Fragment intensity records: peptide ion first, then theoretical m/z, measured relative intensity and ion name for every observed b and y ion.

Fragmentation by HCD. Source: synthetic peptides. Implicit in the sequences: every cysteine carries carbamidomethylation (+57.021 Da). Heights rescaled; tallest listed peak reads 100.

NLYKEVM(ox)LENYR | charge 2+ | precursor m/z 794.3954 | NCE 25
228.134 50 <b2>
391.198 50 <b3>
599.300 50 <y9(2+)>
648.335 33 <b5>
680.832 100 <y10(2+)>
841.387 33 <y6>
940.456 33 <y7>
1069.498 67 <y8>
1197.593 50 <y9>
1360.657 33 <y10>

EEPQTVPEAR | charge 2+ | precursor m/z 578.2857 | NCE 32
175.119 5 <y1>
246.156 20 <y2>
259.092 7 <b2>
375.199 2 <y3>
400.717 3 <y7(2+)>
449.243 100 <y8(2+)>
472.251 77 <y4>
571.320 21 <y5>
672.367 74 <y6>
800.426 18 <y7>
897.479 36 <y8>

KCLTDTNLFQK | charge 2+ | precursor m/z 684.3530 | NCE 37
147.113 61 <y1>
275.171 58 <y2>
289.133 64 <b2>
402.217 23 <b3>
417.195 6 <b7(2+)>
422.240 100 <y3>
473.737 3 <b8(2+)>
503.265 10 <b4>
535.324 39 <y4>
618.292 32 <b5>
649.367 19 <y5>
719.339 19 <b6>
750.414 42 <y6>
833.382 77 <b7>
865.441 32 <y7>
946.466 45 <b8>
966.489 58 <y8>
1079.573 42 <y9>
1093.535 16 <b9>
1221.593 6 <b10>
1239.604 29 <y10>

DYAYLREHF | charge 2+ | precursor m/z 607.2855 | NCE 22
166.086 7 <y1>
279.098 48 <b2>
303.145 12 <y2>
350.135 42 <b3>
432.188 5 <y3>
432.722 17 <y6(2+)>
468.240 52 <y7(2+)>
513.198 11 <b4>
524.746 100 <b8(2+)>
549.772 65 <y8(2+)>
588.289 22 <y4>
626.282 3 <b5>
701.373 33 <y5>
782.383 5 <b6>
864.436 38 <y6>
911.426 13 <b7>
935.473 38 <y7>
1048.485 7 <b8>

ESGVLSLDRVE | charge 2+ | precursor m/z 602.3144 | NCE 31
148.060 5 <y1>
217.082 7 <b2>
247.129 2 <y2>
274.103 19 <b3>
373.172 15 <b4>
403.230 11 <y3>
416.232 3 <y7(2+)>
486.256 3 <b5>
518.257 19 <y4>
631.341 26 <y5>
718.373 100 <y6>
831.457 98 <y7>
930.525 6 <y8>
957.500 2 <b9>
987.547 16 <y9>
1074.579 2 <y10>

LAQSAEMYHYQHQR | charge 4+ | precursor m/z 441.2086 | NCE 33
175.119 31 <y1>
185.128 30 <b2>
220.622 3 <y3(2+)>
290.144 2 <y6(3+)>
303.178 29 <y2>
313.187 4 <b3>
344.498 1 <y7(3+)>
366.183 10 <y5(2+)>
400.219 3 <b4>
431.193 1 <y9(3+)>
434.712 89 <y6(2+)>
440.236 44 <y3>
454.872 3 <y10(3+)>
516.244 53 <y7(2+)>
568.295 53 <y4>
581.764 49 <y8(2+)>
600.299 2 <b6>
646.285 39 <y9(2+)>
681.804 31 <y10(2+)>
725.320 52 <y11(2+)>
731.358 100 <y5>
789.349 1 <y12(2+)>
868.417 43 <y6>
1031.462 18 <b9>
1162.521 5 <y8>
1291.564 2 <y9>

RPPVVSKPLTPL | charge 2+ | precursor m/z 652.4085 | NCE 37
132.102 1 <y1>
229.155 100 <y2>
254.161 2 <b2>
330.202 11 <y3>
431.269 4 <b8(2+)>
450.282 5 <b4>
487.811 1 <b9(2+)>
538.335 3 <b10(2+)>
549.351 14 <b5>
586.861 2 <b11(2+)>
636.383 13 <b6>
764.478 29 <b7>
861.531 2 <b8>
974.615 12 <b9>
1075.662 20 <b10>

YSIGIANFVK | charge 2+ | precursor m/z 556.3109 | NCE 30
147.113 13 <y1>
246.181 5 <y2>
251.103 32 <b2>
393.250 5 <y3>
421.208 5 <b4>
431.263 6 <y8(2+)>
507.293 8 <y4>
578.330 31 <y5>
691.414 15 <y6>
748.435 100 <y7>
861.519 41 <y8>
948.551 27 <y9>

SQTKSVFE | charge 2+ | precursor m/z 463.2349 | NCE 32
148.060 100 <y1>
216.098 60 <b2>
295.129 69 <y2>
317.146 11 <b3>
445.241 6 <b4>
532.273 17 <b5>
609.324 14 <y5>
631.341 26 <b6>
710.372 60 <y6>
778.409 6 <b7>

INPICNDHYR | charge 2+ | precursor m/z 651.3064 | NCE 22
228.134 12 <b2>
325.187 2 <b3>
438.271 2 <b4>
475.241 1 <y3>
537.743 100 <y8(2+)>
594.764 12 <y9(2+)>
704.311 2 <y5>
864.342 8 <y6>
977.426 2 <y7>
1074.479 23 <y8>

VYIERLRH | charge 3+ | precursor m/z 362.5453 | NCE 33
156.077 3 <y1>
263.139 4 <b2>
291.185 49 <y4(2+)>
312.178 21 <y2>
355.706 11 <y5(2+)>
412.248 83 <y6(2+)>
425.262 4 <y3>
493.780 100 <y7(2+)>
581.363 6 <y4>
710.406 11 <y5>

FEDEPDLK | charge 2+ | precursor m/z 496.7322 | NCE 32
147.113 18 <y1>
260.197 65 <y2>
277.118 40 <b2>
375.224 5 <y3>
392.145 17 <b3>
472.277 82 <y4>
521.188 4 <b4>
601.319 22 <y5>
716.346 100 <y6>
845.389 48 <y7>

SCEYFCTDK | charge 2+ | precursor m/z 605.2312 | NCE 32
147.113 44 <y1>
248.070 86 <b2>
262.140 14 <y2>
363.187 35 <y3>
377.113 43 <b3>
523.218 58 <y4>
540.176 4 <b4>
561.715 8 <y8(2+)>
670.286 67 <y5>
833.350 98 <y6>
962.392 100 <y7>
1122.423 6 <y8>